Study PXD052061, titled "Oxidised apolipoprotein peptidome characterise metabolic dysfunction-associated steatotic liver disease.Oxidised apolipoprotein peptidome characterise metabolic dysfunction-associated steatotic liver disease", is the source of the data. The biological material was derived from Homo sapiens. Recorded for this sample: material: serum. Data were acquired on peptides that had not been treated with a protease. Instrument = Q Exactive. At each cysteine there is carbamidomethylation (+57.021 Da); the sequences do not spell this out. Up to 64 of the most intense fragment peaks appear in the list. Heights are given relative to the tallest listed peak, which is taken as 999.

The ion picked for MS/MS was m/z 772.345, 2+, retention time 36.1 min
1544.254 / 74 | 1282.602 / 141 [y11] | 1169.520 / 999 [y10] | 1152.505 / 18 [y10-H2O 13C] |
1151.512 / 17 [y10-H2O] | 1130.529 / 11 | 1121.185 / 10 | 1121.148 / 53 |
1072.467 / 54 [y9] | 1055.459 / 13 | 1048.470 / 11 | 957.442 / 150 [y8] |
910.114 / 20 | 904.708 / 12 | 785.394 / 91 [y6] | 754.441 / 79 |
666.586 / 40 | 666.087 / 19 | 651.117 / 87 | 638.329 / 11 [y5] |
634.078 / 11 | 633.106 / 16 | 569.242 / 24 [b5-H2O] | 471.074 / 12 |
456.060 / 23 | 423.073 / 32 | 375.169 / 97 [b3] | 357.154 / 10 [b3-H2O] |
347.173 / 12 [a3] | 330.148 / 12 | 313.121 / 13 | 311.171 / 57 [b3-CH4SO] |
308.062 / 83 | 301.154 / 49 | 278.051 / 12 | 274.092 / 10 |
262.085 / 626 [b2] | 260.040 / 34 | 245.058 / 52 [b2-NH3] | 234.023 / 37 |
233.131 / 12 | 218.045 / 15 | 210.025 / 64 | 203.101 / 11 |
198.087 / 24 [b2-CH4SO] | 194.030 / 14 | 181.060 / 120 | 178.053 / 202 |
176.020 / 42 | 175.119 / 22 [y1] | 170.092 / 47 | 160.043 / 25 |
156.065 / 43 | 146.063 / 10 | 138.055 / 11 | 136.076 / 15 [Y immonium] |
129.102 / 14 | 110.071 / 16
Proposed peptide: NM[Oxidation]IPDGDFNSYVR [0.99]
Mods: oxidation on M2
Theoretical neutral mass: 1542.6773 Da
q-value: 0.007
Order taken from the database: N1-M2, G6-D7, N9-V12